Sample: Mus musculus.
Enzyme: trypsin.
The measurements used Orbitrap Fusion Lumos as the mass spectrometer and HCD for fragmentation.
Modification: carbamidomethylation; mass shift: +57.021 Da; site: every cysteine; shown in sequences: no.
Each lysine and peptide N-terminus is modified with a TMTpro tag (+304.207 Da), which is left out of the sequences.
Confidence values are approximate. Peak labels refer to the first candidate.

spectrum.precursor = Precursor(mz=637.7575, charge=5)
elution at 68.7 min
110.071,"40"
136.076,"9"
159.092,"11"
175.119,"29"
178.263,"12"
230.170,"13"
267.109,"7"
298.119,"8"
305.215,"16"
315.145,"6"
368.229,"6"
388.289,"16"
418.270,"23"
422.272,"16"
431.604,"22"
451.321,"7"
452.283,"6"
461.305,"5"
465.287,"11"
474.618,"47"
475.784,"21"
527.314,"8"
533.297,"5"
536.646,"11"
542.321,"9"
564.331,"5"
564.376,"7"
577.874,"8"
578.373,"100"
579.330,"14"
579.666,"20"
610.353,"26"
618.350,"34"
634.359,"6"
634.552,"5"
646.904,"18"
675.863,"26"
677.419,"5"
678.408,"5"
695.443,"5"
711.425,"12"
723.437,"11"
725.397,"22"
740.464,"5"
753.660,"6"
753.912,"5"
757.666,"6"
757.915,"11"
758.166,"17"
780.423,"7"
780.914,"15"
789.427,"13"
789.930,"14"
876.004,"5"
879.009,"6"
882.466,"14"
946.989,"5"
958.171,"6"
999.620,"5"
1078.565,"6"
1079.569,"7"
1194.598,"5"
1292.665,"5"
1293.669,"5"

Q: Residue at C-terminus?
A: R, that is, arginine.

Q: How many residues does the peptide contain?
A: Number of residues: 19.

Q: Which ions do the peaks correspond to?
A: y1 = 175.119 | y4++ = 418.270 | y5++ = 475.784 | y6++ = 533.297 | y8++ = 618.350 | y9++ = 675.863 | y10++ = 725.397 | y11++ = 789.427 | y12++ = 882.466 | y13++ = 946.989 | b1 = 452.283 | b3 = 610.353 | b4 = 723.437 | b5++ = 578.373 | b6++ = 646.904 | b6+++ = 431.604 | b7++ = 711.425 | b7+++ = 474.618 | b8+++ = 536.646 | b9+++ = 579.330 | y11-H2O++ = 780.423 | y11-NH3++ = 780.914 | a4 = 695.443 | prec-NH3^5 = 634.359 | int(HE) = 267.109 | int(WQ) = 315.145 | H immonium = 110.071 | W immonium = 159.092 | tag ion = 305.215 | b9+++ isotope = 579.666 | y11++ isotope = 789.930

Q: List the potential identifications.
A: {"FTGIKHEWQVN[Deamidated]GLDDIKDR": "98%"}

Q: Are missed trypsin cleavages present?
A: 2; cleavage was missed after K5 and K17.

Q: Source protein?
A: Cofilin-2 (Cfl2, P45591), residues 128 to 146.

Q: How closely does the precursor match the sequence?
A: Compared with the calculated m/z (637.7572), the error amounts to +0.4 ppm.

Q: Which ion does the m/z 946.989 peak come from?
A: That's y13++ at m/z 946.989, in other words the last 13 residues (EWQVNGLDDIKDR), charge 2+.